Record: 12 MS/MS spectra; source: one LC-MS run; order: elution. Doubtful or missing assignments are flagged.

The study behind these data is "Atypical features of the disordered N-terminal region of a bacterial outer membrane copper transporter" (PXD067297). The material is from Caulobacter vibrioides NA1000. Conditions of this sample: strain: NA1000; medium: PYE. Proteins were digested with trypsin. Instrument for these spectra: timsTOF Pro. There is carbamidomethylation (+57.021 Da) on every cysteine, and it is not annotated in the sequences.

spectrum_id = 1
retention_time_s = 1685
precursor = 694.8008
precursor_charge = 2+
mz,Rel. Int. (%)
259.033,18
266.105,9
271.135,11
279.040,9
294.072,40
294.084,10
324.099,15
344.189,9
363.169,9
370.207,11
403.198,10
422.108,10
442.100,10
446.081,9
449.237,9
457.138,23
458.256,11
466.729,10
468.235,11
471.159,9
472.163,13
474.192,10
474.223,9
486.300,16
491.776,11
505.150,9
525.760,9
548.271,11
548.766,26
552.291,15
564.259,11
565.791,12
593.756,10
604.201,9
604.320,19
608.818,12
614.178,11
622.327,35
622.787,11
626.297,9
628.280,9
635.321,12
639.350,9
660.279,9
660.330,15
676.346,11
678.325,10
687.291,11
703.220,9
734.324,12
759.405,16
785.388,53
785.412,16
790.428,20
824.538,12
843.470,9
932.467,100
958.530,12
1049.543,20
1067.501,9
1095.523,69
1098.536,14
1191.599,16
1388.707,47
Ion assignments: 932.467 b9, 1095.523 b10, 785.388 b8, 294.072 y2, 622.327 b7, 457.138 y3, 604.320 b7-H2O, 548.271 b10++, 466.729 b9++, 604.201 y4, 628.280 b11++
Rank 1: LTHAAGAYFYCD
Posterior probability: 0.75
Measured neutral mass: 1387.587 Da

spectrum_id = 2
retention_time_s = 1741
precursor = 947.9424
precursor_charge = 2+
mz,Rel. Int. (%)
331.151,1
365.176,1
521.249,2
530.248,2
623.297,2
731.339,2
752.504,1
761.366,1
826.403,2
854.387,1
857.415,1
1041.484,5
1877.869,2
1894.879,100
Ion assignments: 1894.879 precursor, 1041.484 y9, 530.248 y4, 826.403 a7, 521.249 y9++, 761.366 b13++, 854.387 b7
Rank 1: MLMNNLHPDVAERPEE
Posterior probability: 0.60
Measured neutral mass: 1893.870 Da

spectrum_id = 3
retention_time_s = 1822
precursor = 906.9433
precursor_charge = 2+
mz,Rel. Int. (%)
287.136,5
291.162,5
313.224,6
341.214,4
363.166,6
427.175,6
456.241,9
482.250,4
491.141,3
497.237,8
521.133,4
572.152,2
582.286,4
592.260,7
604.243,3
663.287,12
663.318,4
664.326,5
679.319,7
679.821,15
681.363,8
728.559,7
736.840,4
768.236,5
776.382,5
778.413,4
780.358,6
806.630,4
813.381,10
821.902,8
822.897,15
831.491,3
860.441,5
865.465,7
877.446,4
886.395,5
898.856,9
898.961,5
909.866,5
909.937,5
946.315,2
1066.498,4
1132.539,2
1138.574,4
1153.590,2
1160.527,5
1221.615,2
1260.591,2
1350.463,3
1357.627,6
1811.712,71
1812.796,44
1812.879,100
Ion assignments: 1812.879 precursor, 663.287 y7, 813.381 y16-NH3++, 456.241 b5, 681.363 b7, 821.902 y16++, 679.319 y13++, 592.260 y6, 1357.627 y13, 313.224 a4, 776.382 y8, 860.441 b9-NH3, 291.162 y3, 664.326 b7-NH3, 341.214 b4, 736.840 y14++, 778.413 b8, 1260.591 y12, 1132.539 y11, 1221.615 b12
Rank 1: VAGIDPQPVCIAGQ[+0.9840]DSGK
Posterior probability: 0.90
Chemical formula: C76H125N21O28S
Share of listed intensity explained: 43%
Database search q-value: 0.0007
From protein: Vegetatible incompatibility protein HET-E-1 (CCNA_00326, A0A0H3C517)
Residues: 267-284
Measured neutral mass: 1811.872 Da
Stretches of unproven order: V1-A2, G3-I4, V9-C10, G13-D15, S16-K18

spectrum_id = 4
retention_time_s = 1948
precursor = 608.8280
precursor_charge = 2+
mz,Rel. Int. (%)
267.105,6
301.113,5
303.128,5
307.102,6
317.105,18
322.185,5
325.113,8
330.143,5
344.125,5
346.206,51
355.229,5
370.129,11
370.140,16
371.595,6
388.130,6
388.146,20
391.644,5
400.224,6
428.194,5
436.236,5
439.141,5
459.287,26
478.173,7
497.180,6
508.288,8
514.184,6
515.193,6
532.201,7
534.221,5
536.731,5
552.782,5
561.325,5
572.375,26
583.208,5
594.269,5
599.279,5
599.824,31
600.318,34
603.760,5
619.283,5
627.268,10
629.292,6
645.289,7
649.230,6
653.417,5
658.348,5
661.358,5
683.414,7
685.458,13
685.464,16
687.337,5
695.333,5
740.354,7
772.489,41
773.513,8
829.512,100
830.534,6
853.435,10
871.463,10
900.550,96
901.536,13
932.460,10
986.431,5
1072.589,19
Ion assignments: 829.512 y9, 900.550 y10, 346.206 y4, 772.489 y8, 600.318 precursor-NH3++, 599.824 precursor-H2O++, 459.287 y5, 572.375 y6, 388.146 b5, 1072.589 y12, 317.105 b4, 370.140 b5-H2O, 685.458 y7, 627.268 b8-H2O, 871.463 b10, 853.435 b10-H2O, 508.288 y11++, 645.289 b8, 740.354 b9-H2O, 532.201 b7, 514.184 b7-H2O, 301.113 int. GDAG
Rank 1: GSGDAGSLLLGAAK
Posterior probability: 0.99
Chemical formula: C51H89N15O19
Share of listed intensity explained: 68%
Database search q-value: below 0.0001
From protein: Universal stress protein family (CCNA_01519, A0A0H3C898)
Residues: 216-229
Measured neutral mass: 1215.641 Da
Cleavage: one end was not made by the enzyme
Stretches of unproven order: G1-S2, G11-K14

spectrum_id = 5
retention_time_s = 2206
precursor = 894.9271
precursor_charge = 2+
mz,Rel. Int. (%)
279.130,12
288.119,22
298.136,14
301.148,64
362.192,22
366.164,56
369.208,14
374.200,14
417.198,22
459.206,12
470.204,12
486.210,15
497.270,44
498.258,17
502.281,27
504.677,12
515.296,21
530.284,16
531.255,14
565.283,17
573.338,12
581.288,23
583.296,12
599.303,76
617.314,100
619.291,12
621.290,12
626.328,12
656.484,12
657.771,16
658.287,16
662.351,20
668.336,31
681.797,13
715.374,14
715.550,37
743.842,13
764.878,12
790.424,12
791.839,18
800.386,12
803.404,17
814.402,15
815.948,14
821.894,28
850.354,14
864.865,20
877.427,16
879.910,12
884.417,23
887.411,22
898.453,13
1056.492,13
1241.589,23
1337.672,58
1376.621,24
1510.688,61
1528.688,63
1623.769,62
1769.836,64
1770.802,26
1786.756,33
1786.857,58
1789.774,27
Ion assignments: 502.281 y6
Rank 1: MTDTTAPEAGAPAAAAGGAR with an M+2 precursor
Posterior probability: 0.60
Alternatives: VM[+15.9949]AVNLDSLMHCARR (0.15)
Measured neutral mass: 1787.840 Da (M+2 peak)

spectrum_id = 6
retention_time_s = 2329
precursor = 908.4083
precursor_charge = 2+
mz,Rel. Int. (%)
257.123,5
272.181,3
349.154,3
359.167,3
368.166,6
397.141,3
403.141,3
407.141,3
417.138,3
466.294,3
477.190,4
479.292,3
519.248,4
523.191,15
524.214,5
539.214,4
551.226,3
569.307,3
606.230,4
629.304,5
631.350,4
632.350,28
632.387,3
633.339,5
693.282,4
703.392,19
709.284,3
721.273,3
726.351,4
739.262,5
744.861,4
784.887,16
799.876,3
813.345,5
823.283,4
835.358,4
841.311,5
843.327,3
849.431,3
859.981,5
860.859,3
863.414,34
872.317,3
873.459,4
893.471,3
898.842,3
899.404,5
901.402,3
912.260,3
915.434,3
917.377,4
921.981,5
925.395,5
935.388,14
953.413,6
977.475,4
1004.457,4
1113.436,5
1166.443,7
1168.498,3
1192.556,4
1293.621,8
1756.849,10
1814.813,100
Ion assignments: 863.414 y8, 632.350 y6, 703.392 y7, 784.887 y15++, 523.191 b5, 935.388 b9-H2O, 1293.621 y12, 1166.443 b11-H2O, 953.413 b9, 739.262 b7, 1113.436 b10, 899.404 precursor-H2O++, 606.230 b6-H2O, 1192.556 y11, 721.273 b7-H2O
Rank 1: CSFGATDTICAPGGVFR
Posterior probability: 0.90
Chemical formula: C77H118N22O25S2
Share of listed intensity explained: 38%
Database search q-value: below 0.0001
From protein: Vitamin B12 receptor (CCNA_01826, A0A0H3C7I0)
Residues: 489-505
Measured neutral mass: 1814.802 Da
Cleavage: one end was not made by the enzyme
Stretches of unproven order: C1-S2, F3-A5, T8-I9, P12-R17

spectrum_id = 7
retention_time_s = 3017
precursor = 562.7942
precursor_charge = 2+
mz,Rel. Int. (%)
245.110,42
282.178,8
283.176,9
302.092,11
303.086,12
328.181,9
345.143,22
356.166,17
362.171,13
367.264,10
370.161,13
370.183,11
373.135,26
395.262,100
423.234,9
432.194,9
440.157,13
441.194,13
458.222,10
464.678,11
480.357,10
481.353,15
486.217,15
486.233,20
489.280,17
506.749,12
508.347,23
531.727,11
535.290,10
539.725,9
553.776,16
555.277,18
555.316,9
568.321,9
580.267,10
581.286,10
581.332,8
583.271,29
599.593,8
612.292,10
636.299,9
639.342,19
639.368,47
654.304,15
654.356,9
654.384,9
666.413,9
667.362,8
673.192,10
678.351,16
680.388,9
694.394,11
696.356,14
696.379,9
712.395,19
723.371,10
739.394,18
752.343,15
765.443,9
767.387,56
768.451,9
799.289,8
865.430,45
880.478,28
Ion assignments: 395.262 int. LPAL, 767.387 b8, 639.368 y6, 245.110 y2, 583.271 b6, 880.478 b9, 373.135 b4, 555.277 a6, 739.394 a8, 654.304 b7, 486.217 b5, 302.092 b3, 458.222 a5, 636.299 b7-H2O, 282.178 int. ALP
Rank 1: GEDALPALLPE
Posterior probability: 0.99
Chemical formula: C50H81N11O18
Share of listed intensity explained: 41%
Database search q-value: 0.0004
From protein: Shikimate dehydrogenase (NADP(+)) (aroE, B8GWW0)
Residues: 181-191
Measured neutral mass: 1123.574 Da
Cleavage: one end was not made by the enzyme
Stretches of unproven order: G1-D3, P10-E11

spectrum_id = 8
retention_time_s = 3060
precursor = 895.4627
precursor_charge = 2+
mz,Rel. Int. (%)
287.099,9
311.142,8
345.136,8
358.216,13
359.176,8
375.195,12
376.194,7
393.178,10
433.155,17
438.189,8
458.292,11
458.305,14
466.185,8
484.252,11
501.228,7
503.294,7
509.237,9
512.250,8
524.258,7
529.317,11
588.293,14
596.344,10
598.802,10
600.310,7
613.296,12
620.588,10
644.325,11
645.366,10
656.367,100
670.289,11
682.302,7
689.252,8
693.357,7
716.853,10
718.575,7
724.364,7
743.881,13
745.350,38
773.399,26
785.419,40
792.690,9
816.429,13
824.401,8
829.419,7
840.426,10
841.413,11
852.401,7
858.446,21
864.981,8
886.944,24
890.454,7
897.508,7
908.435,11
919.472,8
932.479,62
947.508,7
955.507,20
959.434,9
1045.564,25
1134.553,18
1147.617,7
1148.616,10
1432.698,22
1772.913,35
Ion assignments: 656.367 y6, 932.479 y8, 785.419 y7, 745.350 b7, 773.399 y14++, 1045.564 y9, 886.944 precursor-NH3++, 1432.698 y13, 858.446 b8, 1134.553 b10, 358.216 b3, 375.195 y3, 841.413 b8-NH3, 840.426 b8-H2O, 716.853 y13++, 287.099 int. NGD, 512.250 b5-NH3
Rank 1: MILNGDTLFEPAIAER
Posterior probability: 0.90
Chemical formula: C79H128N20O25S
Share of listed intensity explained: 49%
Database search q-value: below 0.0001
From protein: Nucleotidyltransferase family protein (CCNA_01210, A0A0H3C7D9)
Residues: 107-122
Measured neutral mass: 1788.911 Da
Cleavage: one end was not made by the enzyme
Stretches of unproven order: M1-I2, N4-T7, P11-I13, A14-R16

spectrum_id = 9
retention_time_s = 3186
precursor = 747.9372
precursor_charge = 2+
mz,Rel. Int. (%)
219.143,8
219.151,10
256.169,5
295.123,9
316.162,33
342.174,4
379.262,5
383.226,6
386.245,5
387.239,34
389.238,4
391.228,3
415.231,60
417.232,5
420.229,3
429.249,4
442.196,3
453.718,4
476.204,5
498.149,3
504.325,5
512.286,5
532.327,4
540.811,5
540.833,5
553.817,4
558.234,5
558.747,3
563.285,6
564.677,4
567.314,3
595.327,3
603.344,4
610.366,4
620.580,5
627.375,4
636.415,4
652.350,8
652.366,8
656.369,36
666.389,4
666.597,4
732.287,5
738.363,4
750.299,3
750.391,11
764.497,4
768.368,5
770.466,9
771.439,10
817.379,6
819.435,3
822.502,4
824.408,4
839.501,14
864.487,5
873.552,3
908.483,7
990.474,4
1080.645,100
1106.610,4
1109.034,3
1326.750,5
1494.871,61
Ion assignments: none made
Rank 1: no peptide assigned
Measured neutral mass: 1493.860 Da

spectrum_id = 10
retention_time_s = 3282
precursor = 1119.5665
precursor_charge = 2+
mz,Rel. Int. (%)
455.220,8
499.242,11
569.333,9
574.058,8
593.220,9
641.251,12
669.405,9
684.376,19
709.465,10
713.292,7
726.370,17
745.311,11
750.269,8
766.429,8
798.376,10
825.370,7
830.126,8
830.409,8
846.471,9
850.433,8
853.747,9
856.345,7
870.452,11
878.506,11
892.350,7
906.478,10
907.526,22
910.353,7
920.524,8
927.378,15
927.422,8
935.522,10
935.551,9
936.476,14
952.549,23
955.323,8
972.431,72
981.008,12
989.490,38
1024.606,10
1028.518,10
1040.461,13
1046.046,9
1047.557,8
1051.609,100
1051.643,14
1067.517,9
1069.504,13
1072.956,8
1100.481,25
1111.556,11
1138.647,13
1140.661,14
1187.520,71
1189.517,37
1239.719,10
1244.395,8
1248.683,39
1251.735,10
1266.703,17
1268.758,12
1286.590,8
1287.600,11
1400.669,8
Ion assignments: 1051.609 b10, 972.431 y9, 1187.520 y11, 1248.683 b12-H2O, 1100.481 y10, 952.549 b9, 726.370 b7, 1266.703 b12, 1138.647 b11, 641.251 int. PDNGEQ, 1287.600 y12 iso1, 935.522 b9-NH3, 1286.590 y12
Rank 1: LGVNLDNLLVSQPDNGEQALE
Posterior probability: 0.90
Chemical formula: C95H156N26O36
Share of listed intensity explained: 43%
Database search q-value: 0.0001
From protein: Protein RecA (recA, B8H3I7)
Residues: 118-138
Measured neutral mass: 2237.118 Da
Cleavage: one end was not made by the enzyme
Stretches of unproven order: L1-N7, P13-E21

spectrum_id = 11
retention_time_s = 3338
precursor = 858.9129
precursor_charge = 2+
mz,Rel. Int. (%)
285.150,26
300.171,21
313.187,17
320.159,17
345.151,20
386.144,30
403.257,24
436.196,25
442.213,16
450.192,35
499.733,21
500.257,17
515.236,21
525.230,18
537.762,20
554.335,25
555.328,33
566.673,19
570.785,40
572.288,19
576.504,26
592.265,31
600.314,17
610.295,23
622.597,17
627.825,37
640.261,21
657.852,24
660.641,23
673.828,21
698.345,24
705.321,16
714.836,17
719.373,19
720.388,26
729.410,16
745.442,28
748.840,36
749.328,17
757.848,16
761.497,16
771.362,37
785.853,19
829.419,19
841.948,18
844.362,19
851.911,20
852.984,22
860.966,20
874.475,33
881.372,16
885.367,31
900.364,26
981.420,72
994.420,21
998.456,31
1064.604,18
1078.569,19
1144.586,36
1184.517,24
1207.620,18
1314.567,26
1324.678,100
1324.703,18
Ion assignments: 981.420 b10-NH3, 998.456 b10, 1314.567 b13, 403.257 y4, 719.373 y7, 313.187 b3, 881.372 b9-H2O
Rank 1: QAIDGDNNAVGQMLSAL
Posterior probability: 0.55
Measured neutral mass: 1715.811 Da

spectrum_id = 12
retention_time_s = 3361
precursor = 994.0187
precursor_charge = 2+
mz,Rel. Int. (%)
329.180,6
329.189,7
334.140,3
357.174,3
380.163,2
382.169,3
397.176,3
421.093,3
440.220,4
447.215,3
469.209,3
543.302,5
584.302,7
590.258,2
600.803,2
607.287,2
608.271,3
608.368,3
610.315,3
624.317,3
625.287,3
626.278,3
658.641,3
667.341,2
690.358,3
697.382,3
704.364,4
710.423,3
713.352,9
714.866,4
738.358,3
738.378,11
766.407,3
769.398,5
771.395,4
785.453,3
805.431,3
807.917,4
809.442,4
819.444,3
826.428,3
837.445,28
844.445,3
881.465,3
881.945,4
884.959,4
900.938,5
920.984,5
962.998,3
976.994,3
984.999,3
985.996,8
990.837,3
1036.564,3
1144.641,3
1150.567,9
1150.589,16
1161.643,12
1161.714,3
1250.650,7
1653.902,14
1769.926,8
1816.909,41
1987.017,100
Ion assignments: 1987.017 precursor, 1816.909 y18, 837.445 b9, 1653.902 b17, 738.378 b8, 1150.567 y11, 884.959 b18++, 440.220 b5, 984.999 precursor-H2O++, 447.215 y4, 819.444 b9-H2O, 608.271 b7-NH3, 625.287 b7, 607.287 b7-H2O
Rank 1: AVGPDGQLVPDAVHALLDAE
Posterior probability: 0.70
Measured neutral mass: 1986.023 Da